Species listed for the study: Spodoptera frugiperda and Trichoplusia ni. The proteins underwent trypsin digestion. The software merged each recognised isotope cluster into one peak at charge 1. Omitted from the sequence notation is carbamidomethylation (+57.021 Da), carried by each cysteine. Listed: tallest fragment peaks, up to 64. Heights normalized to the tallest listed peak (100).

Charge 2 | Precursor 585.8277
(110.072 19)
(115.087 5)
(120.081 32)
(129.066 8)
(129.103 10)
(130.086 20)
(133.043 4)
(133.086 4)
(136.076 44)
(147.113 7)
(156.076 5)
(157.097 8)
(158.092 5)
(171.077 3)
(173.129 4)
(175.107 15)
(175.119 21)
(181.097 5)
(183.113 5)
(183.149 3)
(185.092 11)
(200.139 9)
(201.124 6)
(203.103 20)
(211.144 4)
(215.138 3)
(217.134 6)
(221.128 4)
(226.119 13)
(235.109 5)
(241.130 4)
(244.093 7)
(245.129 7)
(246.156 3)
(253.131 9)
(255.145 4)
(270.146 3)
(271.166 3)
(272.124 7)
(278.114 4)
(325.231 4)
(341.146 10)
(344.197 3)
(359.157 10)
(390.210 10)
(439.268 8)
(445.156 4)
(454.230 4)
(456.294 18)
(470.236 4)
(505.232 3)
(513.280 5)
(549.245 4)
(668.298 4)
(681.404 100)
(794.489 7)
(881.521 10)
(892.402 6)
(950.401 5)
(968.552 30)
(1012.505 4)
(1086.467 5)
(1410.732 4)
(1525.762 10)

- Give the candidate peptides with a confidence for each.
  1. TTSSLPQPIAR (99%)

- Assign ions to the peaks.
  158.09 -> y1-NH3 | 173.13 -> int(SL-CO) | 175.11 -> a2 | 175.12 -> y1 | 183.11 -> int(SL-H2O) | 183.15 -> int(LP-CO) | 185.09 -> b2-H2O | 201.12 -> int(SL) | 203.10 -> b2 | 211.14 -> int(LP) | 226.12 -> int(PQ) | 246.16 -> y2 | 272.12 -> b3-H2O | 359.16 -> b4-H2O | 439.27 -> y4-NH3 | 456.29 -> y4 | 681.40 -> y6 | 794.49 -> y7 | 881.52 -> y8 | 968.55 -> y9

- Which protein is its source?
  Condensin complex subunit 3 isoform X1 (LOC118274883, A0A9R0DT66, Spodoptera frugiperda), residues 934 to 944.

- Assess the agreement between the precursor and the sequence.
  Using the theoretical m/z of 585.8275, one obtains an error of +0.4 ppm.

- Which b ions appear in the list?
  b2.

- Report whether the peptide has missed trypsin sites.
  The peptide contains none.